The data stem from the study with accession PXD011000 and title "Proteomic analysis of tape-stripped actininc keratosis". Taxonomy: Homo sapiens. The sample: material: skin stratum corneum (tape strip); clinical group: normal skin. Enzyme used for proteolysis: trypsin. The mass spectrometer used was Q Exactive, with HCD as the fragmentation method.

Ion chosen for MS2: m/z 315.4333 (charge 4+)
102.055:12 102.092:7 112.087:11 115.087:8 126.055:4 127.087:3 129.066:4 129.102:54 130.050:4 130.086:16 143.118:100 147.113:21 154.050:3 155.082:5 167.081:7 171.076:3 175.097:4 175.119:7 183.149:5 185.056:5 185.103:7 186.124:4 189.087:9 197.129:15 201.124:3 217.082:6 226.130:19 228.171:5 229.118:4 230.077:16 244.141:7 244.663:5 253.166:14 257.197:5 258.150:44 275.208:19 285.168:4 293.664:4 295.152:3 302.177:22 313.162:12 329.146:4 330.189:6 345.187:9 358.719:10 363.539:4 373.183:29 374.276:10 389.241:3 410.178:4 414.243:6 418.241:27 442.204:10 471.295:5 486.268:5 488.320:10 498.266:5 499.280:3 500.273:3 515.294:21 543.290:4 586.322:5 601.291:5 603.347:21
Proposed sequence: [Carbamidomethyl]-LRSEIDNVKK (likely); alternatively LRSE[Carbamidomethyl]IDNVKK (unlikely)
The fragments leave the site open.
Observed mass: 1257.704 Da
Annotation, assuming the first: 147.11 [y1 +K] | 275.21 [y2 +K] | 374.28 [y3 +V] | 488.32 [y4 +N] | 244.66 [y4^2] | 603.35 [y5 +D] | 302.18 [y5^2] | 358.72 [y6^2 +I] | 363.54 [y9^3 +RSE] | 414.24 [b3 +[Carbamidomethyl]-LRS] | 543.29 [b4 +E] | 129.10 [y1-H2O] | 130.09 [y1-NH3] | 257.20 [y2-H2O] | 471.30 [y4-NH3] | 586.32 [y5-NH3] | 293.66 [y5-NH3^2] | 143.12 [a1] | 515.29 [a4] | 329.15 [DNV internal] | 373.18 [RSE internal] | 486.27 [RSEI internal] | 102.06 [immonium E] | 112.09 [immonium R-NH3]